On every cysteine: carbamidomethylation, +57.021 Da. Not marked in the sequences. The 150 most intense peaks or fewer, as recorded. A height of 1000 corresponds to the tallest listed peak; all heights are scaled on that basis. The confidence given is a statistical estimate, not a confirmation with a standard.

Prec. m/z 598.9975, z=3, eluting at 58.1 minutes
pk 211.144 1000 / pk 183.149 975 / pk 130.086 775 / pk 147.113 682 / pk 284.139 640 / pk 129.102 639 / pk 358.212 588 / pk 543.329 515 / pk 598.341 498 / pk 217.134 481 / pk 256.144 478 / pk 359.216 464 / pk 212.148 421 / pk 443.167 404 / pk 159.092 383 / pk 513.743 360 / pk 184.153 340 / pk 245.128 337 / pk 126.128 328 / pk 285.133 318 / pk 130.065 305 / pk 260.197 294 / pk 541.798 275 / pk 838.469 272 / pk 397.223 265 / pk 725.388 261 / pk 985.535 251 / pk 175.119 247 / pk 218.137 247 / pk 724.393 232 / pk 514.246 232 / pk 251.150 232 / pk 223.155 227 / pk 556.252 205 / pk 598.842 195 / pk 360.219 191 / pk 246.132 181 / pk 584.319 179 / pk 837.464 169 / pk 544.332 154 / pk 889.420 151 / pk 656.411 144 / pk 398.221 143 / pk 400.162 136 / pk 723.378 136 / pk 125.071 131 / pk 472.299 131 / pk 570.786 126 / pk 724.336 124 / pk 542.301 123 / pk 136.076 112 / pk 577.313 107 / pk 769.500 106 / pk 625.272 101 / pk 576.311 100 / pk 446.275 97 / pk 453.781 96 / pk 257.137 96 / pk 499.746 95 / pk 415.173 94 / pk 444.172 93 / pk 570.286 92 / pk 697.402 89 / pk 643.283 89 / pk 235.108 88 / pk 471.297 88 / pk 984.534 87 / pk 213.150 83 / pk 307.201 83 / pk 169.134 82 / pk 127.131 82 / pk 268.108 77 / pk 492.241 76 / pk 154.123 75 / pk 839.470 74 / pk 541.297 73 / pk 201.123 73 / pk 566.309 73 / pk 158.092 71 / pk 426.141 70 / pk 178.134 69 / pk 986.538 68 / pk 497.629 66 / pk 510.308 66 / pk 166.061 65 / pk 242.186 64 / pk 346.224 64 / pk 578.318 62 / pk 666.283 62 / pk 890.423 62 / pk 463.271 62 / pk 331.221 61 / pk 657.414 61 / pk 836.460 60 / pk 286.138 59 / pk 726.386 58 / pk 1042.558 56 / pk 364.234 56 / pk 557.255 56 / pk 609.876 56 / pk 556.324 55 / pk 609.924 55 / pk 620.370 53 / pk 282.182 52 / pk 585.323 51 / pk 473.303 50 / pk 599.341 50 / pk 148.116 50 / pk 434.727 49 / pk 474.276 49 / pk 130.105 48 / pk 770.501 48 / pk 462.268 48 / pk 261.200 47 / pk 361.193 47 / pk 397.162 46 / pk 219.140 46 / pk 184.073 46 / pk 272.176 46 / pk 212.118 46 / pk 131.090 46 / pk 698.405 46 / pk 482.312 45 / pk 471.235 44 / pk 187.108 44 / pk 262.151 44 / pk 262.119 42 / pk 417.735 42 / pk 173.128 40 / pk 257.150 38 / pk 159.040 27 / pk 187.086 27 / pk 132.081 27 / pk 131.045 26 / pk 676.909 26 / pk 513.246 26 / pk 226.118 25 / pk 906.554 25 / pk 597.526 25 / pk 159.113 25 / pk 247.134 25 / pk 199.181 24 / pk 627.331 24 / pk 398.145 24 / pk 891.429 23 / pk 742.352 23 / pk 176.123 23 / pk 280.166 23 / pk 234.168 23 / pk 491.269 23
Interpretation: [+43.0058]-DFHISVFHLLPWLK
ID confidence: moderate, 75%
Peaks accounted for:
147.113	y1
260.197	y2
446.275	y3
543.329	y4
656.411	y5
769.500	y6
906.554	y7
453.781	y7++
620.370	y10++
676.909	y11++
159.040	b1
443.167	b3
556.252	b4
643.283	b5
742.352	b6
889.420	b7
513.743	b8++
570.286	b9++
129.102	y1-H2O
130.086	y1-NH3
242.186	y2-H2O
625.272	b5-H2O
724.336	b6-H2O
131.045	a1
415.173	a3
364.234	internal-HLL
397.223	internal-LPW
398.221	internal-FHI
471.235	internal-SVFH
510.308	internal-LLPW
159.092	imm. W
130.105	y1-H2O iso1
131.090	y1-NH3 iso1
148.116	y1 iso1
261.200	y2 iso1
444.172	b3 iso1
514.246	b8++ iso1
544.332	y4 iso1
557.255	b4 iso1
570.786	b9++ iso1
657.414	y5 iso1
770.501	y6 iso1
890.423	b7 iso1
891.429	b7 iso2

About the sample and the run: The study examines how the fish pathogen Vibrio anguillarum adapts its proteome to conditions mimicking vibriosis: growth phase, oxidative stress, iron limitation and exposure to salmon serum (complement). Cell pellets and secretomes were profiled by label-free proteomics. Recorded for this sample: organism: Vibrio anguillarum. The protein sample was treated with trypsin for digestion. Instrument = Q Exactive; fragmentation = HCD.